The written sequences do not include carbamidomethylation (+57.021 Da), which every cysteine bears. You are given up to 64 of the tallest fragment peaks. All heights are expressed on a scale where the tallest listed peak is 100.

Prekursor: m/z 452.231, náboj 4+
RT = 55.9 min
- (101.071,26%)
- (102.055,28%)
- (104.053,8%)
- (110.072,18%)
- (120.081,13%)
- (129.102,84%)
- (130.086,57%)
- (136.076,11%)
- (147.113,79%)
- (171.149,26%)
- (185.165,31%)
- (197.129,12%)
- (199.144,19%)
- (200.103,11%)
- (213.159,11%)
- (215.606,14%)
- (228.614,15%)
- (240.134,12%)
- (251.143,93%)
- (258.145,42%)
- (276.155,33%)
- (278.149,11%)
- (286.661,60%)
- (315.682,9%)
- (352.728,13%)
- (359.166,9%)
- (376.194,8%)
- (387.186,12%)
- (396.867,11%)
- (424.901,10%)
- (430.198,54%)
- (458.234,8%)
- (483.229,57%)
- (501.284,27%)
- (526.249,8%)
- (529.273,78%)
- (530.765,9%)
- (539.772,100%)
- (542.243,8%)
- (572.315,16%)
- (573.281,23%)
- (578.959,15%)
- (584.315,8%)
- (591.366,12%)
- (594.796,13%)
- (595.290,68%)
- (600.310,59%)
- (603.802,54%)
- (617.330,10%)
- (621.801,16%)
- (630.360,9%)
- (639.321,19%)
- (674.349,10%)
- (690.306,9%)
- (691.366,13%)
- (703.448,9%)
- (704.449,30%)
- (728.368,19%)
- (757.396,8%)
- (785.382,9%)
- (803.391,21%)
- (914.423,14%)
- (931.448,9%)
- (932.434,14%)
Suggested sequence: ASRDVAQLSRTSEEEK (prob. 99%)
Modifications: none
Bond coverage: 8 of 15
Protein match: Regulator of microtubule dynamics protein 1 (RMDN1, Q96DB5)
Taxon: Homo sapiens
Explained peaks:
* 101.071 = imm Q
* 102.055 = imm E
* 129.102 = y1-H2O
* 130.086 = y1-NH3
* 147.113 = y1
* 200.103 = int AQ
* 215.606 = b4 2+
* 258.145 = y2-H2O
* 276.155 = y2
* 359.166 = int SRD
* 387.186 = y3-H2O
* 458.234 = int SRDV
* 483.229 = y8 2+
* 529.273 = b5
* 530.765 = y9-H2O 2+
* 539.772 = y9 2+
* 572.315 = a6
* 578.959 = y15 3+
* 584.315 = b11-H2O 2+
* 594.796 = y10-H2O 2+
* 595.290 = y10-NH3 2+
* 600.310 = b6
* 603.802 = y10 2+
* 639.321 = y11 2+
* 728.368 = b7

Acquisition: Organism(s): Homo sapiens. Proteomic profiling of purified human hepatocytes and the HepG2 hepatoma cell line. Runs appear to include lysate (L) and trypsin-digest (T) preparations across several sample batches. Recorded for this sample: method: Q Exactive, LC-MS/MS. The digestion used trypsin. MS/MS fragmentation: HCD.